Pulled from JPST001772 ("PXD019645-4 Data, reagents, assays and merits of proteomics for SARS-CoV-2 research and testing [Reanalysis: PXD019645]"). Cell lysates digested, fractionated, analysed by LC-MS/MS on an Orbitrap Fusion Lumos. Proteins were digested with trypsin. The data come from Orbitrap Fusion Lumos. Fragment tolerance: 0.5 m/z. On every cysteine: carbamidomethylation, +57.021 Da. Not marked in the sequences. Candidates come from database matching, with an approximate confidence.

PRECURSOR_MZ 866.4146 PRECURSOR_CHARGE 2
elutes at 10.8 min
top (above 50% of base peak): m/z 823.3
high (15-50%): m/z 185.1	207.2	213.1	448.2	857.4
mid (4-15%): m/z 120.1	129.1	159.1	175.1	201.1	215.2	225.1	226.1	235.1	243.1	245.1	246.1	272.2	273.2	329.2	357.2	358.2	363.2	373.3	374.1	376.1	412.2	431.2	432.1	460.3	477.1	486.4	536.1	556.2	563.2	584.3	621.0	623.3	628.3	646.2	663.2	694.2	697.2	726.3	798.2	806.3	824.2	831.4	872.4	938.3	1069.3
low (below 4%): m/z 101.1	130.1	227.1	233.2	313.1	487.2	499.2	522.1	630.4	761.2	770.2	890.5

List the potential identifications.
SFQNWPDYAHLTPR
Confidence in the match: 99%

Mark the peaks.
120.1 = imm F, 159.1 = imm W, 175.1 = y(1), 207.2 = a(2), 235.1 = b(2), 272.2 = y(2), 363.2 = b(3), 373.3 = y(3), 477.1 = b(4), 486.4 = y(4), 623.3 = y(5), 628.3 = y(10)(2+), 646.2 = b(5)-17, 663.2 = b(5), 823.3 = y(13)(2+)

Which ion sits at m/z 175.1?
At m/z 175.1: y(1), corresponding to the last residue (R), charge 1+.

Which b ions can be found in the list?
b2, b3, b4 and b5.